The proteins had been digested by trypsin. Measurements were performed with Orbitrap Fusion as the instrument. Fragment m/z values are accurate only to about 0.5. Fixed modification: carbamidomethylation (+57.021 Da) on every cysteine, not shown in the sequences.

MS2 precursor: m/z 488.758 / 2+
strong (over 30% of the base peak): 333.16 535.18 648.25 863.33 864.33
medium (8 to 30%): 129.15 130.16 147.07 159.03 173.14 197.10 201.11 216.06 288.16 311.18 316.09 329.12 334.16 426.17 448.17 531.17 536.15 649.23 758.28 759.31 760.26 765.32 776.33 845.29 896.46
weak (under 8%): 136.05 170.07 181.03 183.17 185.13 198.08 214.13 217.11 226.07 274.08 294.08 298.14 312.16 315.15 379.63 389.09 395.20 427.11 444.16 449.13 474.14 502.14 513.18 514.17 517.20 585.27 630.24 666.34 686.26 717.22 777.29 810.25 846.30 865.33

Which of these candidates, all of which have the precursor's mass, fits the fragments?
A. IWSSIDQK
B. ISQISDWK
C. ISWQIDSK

Option B: ISQISDWK.

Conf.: 0.99
Labelled peaks:
| m/z | ion |
|---|---|
| 333.16 | y2 |
| 863.33 | y7 |
| 535.18 | y4 |
| 648.25 | y5 |
| 864.33 | y7 M+1 |
| 759.31 | y6-17 |
| 159.03 | imm W |
| 173.14 | a2 |
| 316.09 | y2-17 |
| 448.17 | y3 |
| 536.15 | y4 M+1 |
| 147.07 | y1 |
| 649.23 | y5 M+1 |
| 201.11 | b2 |
| 776.33 | y6 |
| 329.12 | b3 |
| 760.26 | y6-17 M+1 |
| 311.18 | b3-18 |
| 758.28 | y6-18 |
| 845.29 | y7-18 |
| 517.20 | y4-18 |
| 183.17 | b2-18 |
| 777.29 | y6 M+1 |
| 315.15 | y2-18 |
| 630.24 | y5-18 |
| 449.13 | y3 M+1 |